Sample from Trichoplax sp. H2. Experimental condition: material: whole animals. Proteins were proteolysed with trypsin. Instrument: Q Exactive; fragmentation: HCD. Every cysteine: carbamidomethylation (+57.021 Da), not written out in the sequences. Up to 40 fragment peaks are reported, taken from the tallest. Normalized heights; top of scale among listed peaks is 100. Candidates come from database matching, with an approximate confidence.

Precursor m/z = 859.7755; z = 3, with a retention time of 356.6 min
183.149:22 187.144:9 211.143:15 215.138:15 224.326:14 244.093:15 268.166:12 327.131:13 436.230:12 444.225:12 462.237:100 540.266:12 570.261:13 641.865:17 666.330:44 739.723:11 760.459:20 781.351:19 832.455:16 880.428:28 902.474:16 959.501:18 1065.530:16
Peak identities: 462.237 -> y4; 666.330 -> y6 +GF; 781.351 -> y7 +D; 880.428 -> y8 +V; 540.266 -> y10^2 +AQ; 436.230 -> b4; 902.474 -> b9; 959.501 -> b10 +G; 641.865 -> b13^2 +PLI; 444.225 -> y4-H2O; 183.149 -> PL-CO internal; 211.143 -> PL internal; 268.166 -> PLG internal
Suggested sequence: GHLQPLGQAGPLIESAQVDGFPSMK
Estimated confidence: 90%
Modified residues: none
Theoretical neutral mass: 2576.3057 Da
Mass error: -0.4 ppm
Bond coverage: 9 of 24
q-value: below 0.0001
Precursor neutral mass: 2576.305 Da